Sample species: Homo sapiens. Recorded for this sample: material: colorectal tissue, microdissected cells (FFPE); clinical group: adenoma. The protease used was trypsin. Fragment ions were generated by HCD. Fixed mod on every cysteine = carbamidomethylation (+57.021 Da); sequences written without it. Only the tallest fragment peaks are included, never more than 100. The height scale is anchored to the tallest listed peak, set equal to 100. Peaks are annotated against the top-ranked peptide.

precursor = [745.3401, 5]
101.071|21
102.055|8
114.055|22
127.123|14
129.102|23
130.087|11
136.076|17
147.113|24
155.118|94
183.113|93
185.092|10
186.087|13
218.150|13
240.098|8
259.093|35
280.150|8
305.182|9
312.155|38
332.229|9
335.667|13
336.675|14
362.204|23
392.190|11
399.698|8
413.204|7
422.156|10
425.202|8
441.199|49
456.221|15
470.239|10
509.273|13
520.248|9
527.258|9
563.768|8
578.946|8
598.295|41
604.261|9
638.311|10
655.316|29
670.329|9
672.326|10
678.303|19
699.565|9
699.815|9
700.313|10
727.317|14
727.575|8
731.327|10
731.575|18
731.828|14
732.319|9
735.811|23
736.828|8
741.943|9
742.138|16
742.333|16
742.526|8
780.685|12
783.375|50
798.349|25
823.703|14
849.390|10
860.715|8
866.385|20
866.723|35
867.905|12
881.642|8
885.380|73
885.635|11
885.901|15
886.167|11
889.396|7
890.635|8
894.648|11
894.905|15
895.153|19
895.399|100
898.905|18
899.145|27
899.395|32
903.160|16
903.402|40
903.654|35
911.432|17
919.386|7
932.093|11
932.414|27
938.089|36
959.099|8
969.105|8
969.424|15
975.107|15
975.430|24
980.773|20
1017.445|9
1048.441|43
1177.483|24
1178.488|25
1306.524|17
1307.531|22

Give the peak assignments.
mz,ion
147.11,y1 +K
332.23,y3 +GK
849.39,y8
425.20,y8^2
578.95,y15^3
780.69,y20^3
823.70,y21^3 +E
866.39,y22^3 +Q
895.40,y23^3 +S
938.09,y24^3 +Q
980.77,y25^3 +Q
114.06,b1 +[Acetyl]-A
185.09,b2 +A
470.24,b4 +ER
527.26,b5 +G
598.30,b6 +A
655.32,b7 +G
783.38,b8 +Q
392.19,b8^2
911.43,b9 +Q
456.22,b9^2
520.25,b10^2 +Q
563.77,b11^2 +S
129.10,y1-H2O
130.09,y1-NH3
1177.48,y11-NH3
1306.52,y12-NH3
186.09,int. GAG
101.07,imm. Q
102.06,imm. E
866.72,y22^3 isotope
1178.49,y11-NH3 isotope
1307.53,y12-NH3 isotope

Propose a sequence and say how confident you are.
[Acetyl]-AAERGAGQQQSQEMMEVDRRVESEESGDEEGKK
Reliability: 0.99
Competing matches: none close

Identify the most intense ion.
The annotation at m/z 895.399 is y23^3, which stands for the last 23 residues (SQEMMEVDRRVESEESGDEEGKK), charge 3+.